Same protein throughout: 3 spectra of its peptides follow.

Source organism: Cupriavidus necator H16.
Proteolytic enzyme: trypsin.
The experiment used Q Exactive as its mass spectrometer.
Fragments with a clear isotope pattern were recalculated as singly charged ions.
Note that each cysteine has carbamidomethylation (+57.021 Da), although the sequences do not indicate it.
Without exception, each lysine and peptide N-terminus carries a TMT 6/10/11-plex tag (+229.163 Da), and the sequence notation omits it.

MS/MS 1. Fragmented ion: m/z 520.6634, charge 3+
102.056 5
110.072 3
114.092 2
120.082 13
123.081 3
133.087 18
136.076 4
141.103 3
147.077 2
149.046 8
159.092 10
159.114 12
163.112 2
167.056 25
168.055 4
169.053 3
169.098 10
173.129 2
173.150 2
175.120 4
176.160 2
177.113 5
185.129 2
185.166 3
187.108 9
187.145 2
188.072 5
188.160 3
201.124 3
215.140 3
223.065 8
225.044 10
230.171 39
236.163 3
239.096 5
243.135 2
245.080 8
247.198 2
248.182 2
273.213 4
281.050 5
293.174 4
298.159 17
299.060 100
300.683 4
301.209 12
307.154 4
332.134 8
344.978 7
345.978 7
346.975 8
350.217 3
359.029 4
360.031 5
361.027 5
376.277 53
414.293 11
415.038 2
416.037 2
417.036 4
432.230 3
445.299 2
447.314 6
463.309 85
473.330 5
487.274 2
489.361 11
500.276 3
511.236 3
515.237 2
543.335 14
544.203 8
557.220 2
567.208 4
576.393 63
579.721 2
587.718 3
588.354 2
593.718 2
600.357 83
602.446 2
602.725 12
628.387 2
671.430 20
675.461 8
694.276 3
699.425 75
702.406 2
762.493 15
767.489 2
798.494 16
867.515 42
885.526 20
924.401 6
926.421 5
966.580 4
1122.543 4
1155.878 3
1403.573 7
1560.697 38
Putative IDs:
- AIEGVVSVLSK [almost certain]
Annotated peaks:
ion	m/z
y(2)+	463.309
b(4)+	600.357
b(5)+	699.425
y(3)+	576.393
y(1)+	376.277
b(7)-H2O+	867.515
cleaved tag	230.171
a(5)+	671.430
b(7)+	885.526
b(6)+	798.494
y(5)+	762.493
b(3)+	543.335
b(1)+	301.209
internal-VS-CO	159.114
b(2)+	414.293
internal-VS-H2O	169.098
internal-VS	187.108
y(4)+	675.461
imm E	102.056
a(1)+	273.213
b(8)-H2O+	966.580
internal-LS	201.124
internal-IE-CO	215.140
y(2)-H2O+	445.299
internal-LS-CO	173.129
internal-IE	243.135

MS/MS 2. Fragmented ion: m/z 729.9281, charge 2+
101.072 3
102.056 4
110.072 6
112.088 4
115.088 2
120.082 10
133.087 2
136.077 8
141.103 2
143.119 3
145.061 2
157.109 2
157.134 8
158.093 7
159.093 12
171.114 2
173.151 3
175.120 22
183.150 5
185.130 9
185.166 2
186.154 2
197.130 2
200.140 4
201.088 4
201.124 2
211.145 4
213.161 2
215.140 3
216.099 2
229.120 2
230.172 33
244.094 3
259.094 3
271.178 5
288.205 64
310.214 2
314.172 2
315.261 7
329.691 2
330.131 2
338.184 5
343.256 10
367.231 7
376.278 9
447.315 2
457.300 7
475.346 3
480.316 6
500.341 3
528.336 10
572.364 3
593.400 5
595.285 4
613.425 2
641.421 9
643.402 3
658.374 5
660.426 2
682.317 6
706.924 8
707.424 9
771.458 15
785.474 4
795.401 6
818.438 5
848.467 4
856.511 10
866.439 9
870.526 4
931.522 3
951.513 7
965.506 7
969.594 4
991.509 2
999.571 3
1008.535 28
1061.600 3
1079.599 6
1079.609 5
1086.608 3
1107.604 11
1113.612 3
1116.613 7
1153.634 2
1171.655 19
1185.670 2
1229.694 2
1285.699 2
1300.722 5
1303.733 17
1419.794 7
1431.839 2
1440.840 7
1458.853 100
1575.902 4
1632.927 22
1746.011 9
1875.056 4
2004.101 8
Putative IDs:
- LNAISGAISDLR [almost certain]
Annotated peaks:
ion	m/z
precursor+	1458.853
y(2)+	288.205
cleaved tag	230.172
y(1)+	175.120
b(10)+	1171.655
b(7)+	856.511
b(1)+	343.256
b(3)+	528.336
b(4)+	641.421
a(1)+	315.261
y(11)+	1116.613
b(2)+	457.300
y(1)-NH3+	158.093
y(8)+	818.438
y(2)-NH3+	271.178
b(6)+	785.474
b(8)+	969.594
imm R-NH3	112.088
y(9)+	931.522
a(3)+	500.341
b(10)-H2O+	1153.634
internal-SGA	216.099
a(4)+	613.425
y(1)-H2O+	157.109

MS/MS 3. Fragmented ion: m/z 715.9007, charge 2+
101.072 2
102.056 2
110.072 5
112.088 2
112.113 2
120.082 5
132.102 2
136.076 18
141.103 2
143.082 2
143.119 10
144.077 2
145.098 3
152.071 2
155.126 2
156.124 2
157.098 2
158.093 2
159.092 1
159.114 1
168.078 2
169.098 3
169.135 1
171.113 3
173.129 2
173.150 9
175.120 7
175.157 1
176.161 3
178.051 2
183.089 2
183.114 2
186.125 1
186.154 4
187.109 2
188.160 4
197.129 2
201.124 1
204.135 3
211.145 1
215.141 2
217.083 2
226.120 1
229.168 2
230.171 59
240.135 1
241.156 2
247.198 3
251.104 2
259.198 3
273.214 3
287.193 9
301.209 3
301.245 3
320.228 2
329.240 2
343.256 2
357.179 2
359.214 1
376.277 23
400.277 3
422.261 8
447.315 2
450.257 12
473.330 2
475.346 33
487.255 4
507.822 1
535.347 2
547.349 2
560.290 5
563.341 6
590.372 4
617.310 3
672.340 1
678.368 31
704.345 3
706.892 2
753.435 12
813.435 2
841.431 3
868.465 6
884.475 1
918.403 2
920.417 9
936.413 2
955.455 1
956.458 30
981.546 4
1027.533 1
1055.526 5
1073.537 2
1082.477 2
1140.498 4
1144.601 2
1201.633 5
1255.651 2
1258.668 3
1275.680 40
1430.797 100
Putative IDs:
- GYLDYDVK [almost certain]
Annotated peaks:
ion	m/z
precursor+	1430.797
cleaved tag	230.171
y(2)+	475.346
b(4)+	678.368
b(6)+	956.458
y(1)+	376.277
imm Y	136.076
b(2)+	450.257
y(4)+	753.435
b(1)+	287.193
a(2)+	422.261
b(3)+	563.341
y(5)+	868.465
b(7)+	1055.526
y(3)+	590.372
y(6)+	981.546
b(5)+	841.431
a(1)+	259.198
a(3)+	535.347
a(5)+	813.435
precursor-H2O++	706.892
a(7)+	1027.533

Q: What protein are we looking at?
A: Peptide chain release factor 2 (prfB, A0AAE5ZBJ8).

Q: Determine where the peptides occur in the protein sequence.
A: LNAISGAISDLR (6-17), GYLDYDVK (25-32), AIEGVVSVLSK (64-74).

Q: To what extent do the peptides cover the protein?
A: Coverage by residue: 31 of 367 (8%).